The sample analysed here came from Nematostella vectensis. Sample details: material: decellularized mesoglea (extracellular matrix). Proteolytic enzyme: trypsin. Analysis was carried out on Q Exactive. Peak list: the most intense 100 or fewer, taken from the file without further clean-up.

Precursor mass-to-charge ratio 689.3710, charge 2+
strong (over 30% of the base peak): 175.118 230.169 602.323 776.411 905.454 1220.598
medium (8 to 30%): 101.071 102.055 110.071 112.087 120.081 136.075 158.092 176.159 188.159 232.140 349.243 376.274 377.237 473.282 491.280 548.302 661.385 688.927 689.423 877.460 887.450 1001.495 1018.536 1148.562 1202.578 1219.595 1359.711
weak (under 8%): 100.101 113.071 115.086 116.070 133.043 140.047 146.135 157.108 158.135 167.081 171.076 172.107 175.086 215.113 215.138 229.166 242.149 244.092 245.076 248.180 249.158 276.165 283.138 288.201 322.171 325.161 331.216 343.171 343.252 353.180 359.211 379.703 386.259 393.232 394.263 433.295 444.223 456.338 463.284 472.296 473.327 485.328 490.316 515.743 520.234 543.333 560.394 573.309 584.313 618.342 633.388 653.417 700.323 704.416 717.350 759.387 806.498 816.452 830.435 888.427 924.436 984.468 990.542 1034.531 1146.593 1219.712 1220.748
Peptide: (tmt)-FNGLDELQGR - 0.99
Molecular formula: C57[13C]4H97N16[15N]O19; Monoisotopic mass: 1376.7251 Da; Mass error: +1.7 ppm; Share of listed intensity explained: 58%; Cleavages seen: 9 of 9; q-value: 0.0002; Species: Nematostella vectensis; Observed mass: 1376.727 Da; Order not shown by the fragments: none
Peak labels: tag ion 230.169, y5 602.323, b5 776.411, b6 905.454, y1 175.118, imm. F 120.081, y9 1001.495, y4 473.282, y1-NH3 158.092, b1 377.237, b7 1018.536, a1 349.243, imm. Q 101.071, b2 491.280, imm. E 102.055, b3 548.302, imm. R-NH3 112.087, y2 232.140, b4 661.385, y8 887.450, a6 877.460, y3-NH3 343.171, internal DE 245.076, y2-NH3 215.113, b8 1146.593, y6 717.350, y5-H2O 584.313, internal LQ 242.149, y9-NH3 984.468, a7 990.542, a4 633.388, y7 830.435, y6-NH3 700.323, y1-H2O 157.108, a2 463.284, b6-NH3 888.427, b5-NH3 759.387